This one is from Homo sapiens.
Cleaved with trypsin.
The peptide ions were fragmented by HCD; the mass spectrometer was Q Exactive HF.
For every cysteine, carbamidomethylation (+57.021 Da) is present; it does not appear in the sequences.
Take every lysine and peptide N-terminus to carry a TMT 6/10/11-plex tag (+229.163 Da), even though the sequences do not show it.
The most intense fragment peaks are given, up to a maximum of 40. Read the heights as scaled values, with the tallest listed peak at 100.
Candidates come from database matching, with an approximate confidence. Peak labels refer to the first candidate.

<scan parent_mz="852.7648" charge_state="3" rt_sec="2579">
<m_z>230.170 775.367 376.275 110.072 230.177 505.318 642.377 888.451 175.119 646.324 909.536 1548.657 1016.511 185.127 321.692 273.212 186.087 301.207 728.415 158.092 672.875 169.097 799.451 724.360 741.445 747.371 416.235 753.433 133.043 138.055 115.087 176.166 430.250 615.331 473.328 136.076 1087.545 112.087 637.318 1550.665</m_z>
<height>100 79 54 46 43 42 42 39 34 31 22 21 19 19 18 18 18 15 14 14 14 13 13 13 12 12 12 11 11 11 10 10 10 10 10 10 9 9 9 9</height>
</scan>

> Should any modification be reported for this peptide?
Nope.

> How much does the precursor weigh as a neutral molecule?
With 1.00728 as the proton mass, (m/z − 1.00728) × 3 = 2555.273 Da.

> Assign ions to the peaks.
y1 +K: 376.275
y2 +E: 505.318
y3 +H: 642.377
y3(2+): 321.692
y4 +V: 741.445
y6 +PA: 909.536
b2 +GE: 416.235
b4 +TE: 646.324
b5 +E: 775.367
b6 +L: 888.451
b7 +Q: 1016.511
b8 +A: 1087.545
a5: 747.371
int. AN-CO: 158.092
int. PA: 169.097
int. AN: 186.087
immonium H: 110.072
immonium C(cam): 133.043
cleaved tag: 230.170

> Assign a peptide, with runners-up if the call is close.
GETEELQANACTNPAVHEK, 0.99

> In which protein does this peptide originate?
Ubiquinone biosynthesis O-methyltransferase, mitochondrial (COQ3, Q9NZJ6), residues 348 to 366.